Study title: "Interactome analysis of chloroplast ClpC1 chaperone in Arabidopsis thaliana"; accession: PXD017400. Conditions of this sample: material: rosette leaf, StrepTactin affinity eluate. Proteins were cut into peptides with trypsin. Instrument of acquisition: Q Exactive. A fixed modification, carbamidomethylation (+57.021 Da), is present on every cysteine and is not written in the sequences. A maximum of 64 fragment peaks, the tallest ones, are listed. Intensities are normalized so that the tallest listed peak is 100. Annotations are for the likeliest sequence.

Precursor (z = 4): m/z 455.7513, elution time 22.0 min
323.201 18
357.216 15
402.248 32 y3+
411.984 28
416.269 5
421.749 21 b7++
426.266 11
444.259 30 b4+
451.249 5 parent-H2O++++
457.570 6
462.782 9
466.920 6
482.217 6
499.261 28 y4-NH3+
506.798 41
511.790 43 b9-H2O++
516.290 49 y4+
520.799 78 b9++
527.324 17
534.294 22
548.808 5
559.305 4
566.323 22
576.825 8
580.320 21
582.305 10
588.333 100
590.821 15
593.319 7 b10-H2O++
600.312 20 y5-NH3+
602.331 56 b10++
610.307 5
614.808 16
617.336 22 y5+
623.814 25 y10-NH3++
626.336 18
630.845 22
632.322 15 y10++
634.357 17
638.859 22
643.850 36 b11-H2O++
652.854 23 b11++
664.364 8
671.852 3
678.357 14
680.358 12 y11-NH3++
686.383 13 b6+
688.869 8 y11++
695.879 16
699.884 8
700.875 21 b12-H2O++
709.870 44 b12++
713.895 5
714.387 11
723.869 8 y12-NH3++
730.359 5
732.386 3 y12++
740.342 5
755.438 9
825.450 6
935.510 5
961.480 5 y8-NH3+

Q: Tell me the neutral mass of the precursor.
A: Take the m/z, subtract 1.00728, multiply what remains by 4, and you get 1818.976 Da.

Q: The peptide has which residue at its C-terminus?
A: R (arginine).

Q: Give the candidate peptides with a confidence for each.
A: RSLSIERPTYTNLNR, 99%

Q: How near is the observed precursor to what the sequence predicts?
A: Referenced to the computed m/z of 455.7498, the error is +3.3 ppm.